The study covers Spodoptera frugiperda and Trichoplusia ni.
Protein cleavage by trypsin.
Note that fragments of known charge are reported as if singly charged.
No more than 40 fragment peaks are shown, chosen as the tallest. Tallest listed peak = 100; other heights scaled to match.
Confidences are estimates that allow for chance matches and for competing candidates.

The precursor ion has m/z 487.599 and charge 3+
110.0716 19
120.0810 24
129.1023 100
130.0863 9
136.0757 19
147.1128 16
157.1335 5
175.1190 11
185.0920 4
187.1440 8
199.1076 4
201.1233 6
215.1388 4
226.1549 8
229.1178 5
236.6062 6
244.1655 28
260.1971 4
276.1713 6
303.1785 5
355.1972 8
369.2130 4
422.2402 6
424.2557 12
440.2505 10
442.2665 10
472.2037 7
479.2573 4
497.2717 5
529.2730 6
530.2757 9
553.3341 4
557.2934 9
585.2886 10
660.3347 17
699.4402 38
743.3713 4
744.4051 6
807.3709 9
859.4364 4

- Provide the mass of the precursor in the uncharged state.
  First m/z − 1.00728, then × 3: 1459.775 Da.

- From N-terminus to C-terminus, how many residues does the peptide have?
  Its length is 13 residues.

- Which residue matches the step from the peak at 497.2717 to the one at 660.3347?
  They sit 163.0630 apart, and that matches tyrosine (Y) (residue mass 163.0633).

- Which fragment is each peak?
    129.1023 y1-18
  130.0863 y1-17
  136.0757 imm Y
  147.1128 y1
  226.1549 b2
  244.1655 y2
  424.2557 y4-18
  442.2665 y4
  479.2573 b5-18
  497.2717 b5
  660.3347 b6
  743.3713 b7-64
  807.3709 b7

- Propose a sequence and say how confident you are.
    KPSPSYM(+15.99)LVPTPK: 99%

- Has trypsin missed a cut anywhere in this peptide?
  No site was missed.

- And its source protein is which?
  SFRICE_015452 (LOC118261728, A0A2H1W0F4, Spodoptera frugiperda), residues 314 to 326.

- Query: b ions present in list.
  b2, b5, b6 and b7.

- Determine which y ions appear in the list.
  y1, y2 and y4.